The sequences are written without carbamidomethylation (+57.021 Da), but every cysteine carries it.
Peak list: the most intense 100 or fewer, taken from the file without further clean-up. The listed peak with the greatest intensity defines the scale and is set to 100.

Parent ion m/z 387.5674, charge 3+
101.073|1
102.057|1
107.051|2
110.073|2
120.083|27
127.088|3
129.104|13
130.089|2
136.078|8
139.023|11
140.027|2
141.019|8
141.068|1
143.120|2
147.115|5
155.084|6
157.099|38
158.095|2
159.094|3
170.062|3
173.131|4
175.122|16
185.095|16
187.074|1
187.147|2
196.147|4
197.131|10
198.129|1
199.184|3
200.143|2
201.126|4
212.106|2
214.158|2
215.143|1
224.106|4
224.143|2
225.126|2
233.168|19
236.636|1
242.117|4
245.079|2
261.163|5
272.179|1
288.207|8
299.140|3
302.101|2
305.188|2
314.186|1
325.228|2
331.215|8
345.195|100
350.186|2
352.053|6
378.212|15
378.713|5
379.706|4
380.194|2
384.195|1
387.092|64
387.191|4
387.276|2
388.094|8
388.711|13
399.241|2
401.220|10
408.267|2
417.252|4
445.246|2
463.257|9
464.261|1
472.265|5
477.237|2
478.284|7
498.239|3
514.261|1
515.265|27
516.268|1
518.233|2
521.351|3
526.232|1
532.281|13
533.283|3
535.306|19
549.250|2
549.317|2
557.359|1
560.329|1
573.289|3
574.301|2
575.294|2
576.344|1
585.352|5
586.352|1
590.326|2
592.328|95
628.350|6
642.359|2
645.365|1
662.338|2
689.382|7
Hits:
1. KPVM[+15.9949]LIGTGTK (90%)
Mods: oxidation on M4; Elemental formula: C51H93N13O15S; Calculated mass: 1159.6635 Da; Matched intensity: 7%; Bonds covered: 6 of 10; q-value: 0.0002
Marked peaks: 147.115 [y1]; 305.188 [y3]; 463.257 [y5]; 576.344 [y6]; 325.228 [b3]; 472.265 [b4]; 236.636 [b4^2+]; 585.352 [b5]; 129.104 [y1-H2O]; 130.089 [y1-NH3]; 445.246 [y5-H2O]; 408.267 [b4-CH4SO]; 521.351 [b5-CH4SO]; 557.359 [a5]; 464.261 [y5 isotope]; 586.352 [b5 isotope]

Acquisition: Proteins were cut into peptides with trypsin. Fragment spectra were generated by HCD and measured on Q Exactive HF-X.